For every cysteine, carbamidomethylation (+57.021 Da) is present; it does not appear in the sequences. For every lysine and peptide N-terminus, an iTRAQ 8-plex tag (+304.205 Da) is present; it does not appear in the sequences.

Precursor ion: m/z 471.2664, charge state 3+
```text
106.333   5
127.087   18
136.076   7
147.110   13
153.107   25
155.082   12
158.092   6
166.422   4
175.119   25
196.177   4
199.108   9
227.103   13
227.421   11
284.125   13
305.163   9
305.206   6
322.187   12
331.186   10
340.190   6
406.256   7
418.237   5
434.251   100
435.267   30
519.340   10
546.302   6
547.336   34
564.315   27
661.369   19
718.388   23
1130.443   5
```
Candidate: ELFGPELFR
How sure: 99%
Mods: only the fixed ones
Elemental formula: C60[13C]7H102N15[15N]O17
Precursor mass error: -2.9 ppm
Explained intensity: 82%
Bond coverage: 8 of 8
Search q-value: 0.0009
Measured neutral mass: 1410.777 Da
Order not shown by the fragments: none
Peak labels: y1 = 175.119, y2 = 322.187, y3 = 435.267, y4 = 564.315, y5 = 661.369, y5(2+) = 331.186, y6 = 718.388, b1 = 434.251, b2 = 547.336, y1-17 = 158.092, y2-17 = 305.163, y4-18 = 546.302, a1 = 406.256, a2 = 519.340, internal-GP-28 = 127.087, internal-GP = 155.082, internal-PE-28 = 199.108, internal-PE = 227.103, internal-GPE = 284.125, internal-PEL = 340.190

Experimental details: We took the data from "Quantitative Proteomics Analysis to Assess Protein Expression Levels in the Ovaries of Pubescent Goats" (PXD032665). The sample was prepared from Capra hircus. Conditions of this sample: strain: Anhui white goat; material: ovary; itraq mix: prepubertal and pubertal ovaries. The digest was prepared with trypsin. What were the spectra measured on? Q Exactive HF.